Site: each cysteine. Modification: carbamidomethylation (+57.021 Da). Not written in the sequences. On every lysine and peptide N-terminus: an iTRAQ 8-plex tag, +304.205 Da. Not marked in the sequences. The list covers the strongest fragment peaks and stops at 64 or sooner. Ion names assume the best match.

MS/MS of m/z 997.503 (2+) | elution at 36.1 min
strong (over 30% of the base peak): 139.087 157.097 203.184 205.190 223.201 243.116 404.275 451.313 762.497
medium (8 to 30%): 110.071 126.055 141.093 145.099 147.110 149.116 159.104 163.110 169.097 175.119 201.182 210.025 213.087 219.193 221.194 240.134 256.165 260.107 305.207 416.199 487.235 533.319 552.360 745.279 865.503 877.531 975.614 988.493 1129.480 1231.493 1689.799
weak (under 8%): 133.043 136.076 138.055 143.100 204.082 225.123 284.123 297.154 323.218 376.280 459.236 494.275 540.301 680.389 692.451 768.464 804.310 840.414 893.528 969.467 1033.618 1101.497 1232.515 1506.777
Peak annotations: 451.313 = y1, 768.464 = y4, 865.503 = y5, 404.275 = b1, 533.319 = b2, 680.389 = b3, 840.414 = b4, 969.467 = b5, 1129.480 = b6, 376.280 = a1, 1101.497 = a6, 988.493 = prec-H2O++, 133.043 = immonium C(cam), 136.076 = immonium Y
Best candidate: VEFCECPPGYK
Est. probability: 99%
Other candidates: n/a
Monoisotopic mass: 1992.9899 Da; Bond coverage: 8 of 10; Neutral mass: 1992.991 Da; Peptide ends: one end was not made by the enzyme

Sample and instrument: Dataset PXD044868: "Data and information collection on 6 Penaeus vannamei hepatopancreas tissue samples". Sampled organism(s): Penaeus vannamei. Sample conditions: material: hepatopancreas; treatment: white spot syndrome virus infection; time: 12 h post infection. Proteins were digested with trypsin. Instrument: Q Exactive HF.